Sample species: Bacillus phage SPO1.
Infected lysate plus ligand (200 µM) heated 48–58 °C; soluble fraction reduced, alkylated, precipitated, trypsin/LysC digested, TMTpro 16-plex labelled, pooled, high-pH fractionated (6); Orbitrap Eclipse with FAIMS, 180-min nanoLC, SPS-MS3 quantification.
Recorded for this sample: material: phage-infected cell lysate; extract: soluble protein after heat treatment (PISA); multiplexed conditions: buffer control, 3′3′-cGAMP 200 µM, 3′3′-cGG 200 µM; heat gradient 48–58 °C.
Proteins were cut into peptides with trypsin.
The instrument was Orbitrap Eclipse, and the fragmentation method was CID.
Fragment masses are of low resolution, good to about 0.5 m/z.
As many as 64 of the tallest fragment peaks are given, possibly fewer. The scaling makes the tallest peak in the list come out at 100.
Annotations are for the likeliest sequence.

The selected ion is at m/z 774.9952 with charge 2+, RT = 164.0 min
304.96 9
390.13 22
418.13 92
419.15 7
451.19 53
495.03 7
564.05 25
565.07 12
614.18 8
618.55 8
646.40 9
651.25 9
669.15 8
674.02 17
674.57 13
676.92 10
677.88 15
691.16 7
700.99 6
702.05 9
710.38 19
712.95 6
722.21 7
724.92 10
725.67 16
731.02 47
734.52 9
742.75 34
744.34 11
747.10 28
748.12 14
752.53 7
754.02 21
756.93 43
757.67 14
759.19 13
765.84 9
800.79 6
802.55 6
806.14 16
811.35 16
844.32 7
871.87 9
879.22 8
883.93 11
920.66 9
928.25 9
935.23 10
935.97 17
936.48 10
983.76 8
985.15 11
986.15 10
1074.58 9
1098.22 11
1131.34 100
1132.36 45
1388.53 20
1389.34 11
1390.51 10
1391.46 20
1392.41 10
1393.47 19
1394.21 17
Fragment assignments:
451.19,y1 +K(tmtpro)
564.05,y2 +I
806.14,y4 +EI
935.23,y5 +E
1131.34,y7 +PV
418.13,b1 +(tmtpro)-L
614.18,b3 +PV
390.13,a1
844.32,a5
765.84,precursor-H2O 2+
419.15,b1 isotope
565.07,y2 isotope
1132.36,y7 isotope
Best hit: (tmtpro)-LPVEEIIK(tmtpro), good
Modified residues: a TMTpro tag on the N-terminus and a TMTpro tag on K8 | Share of listed intensity explained: 37%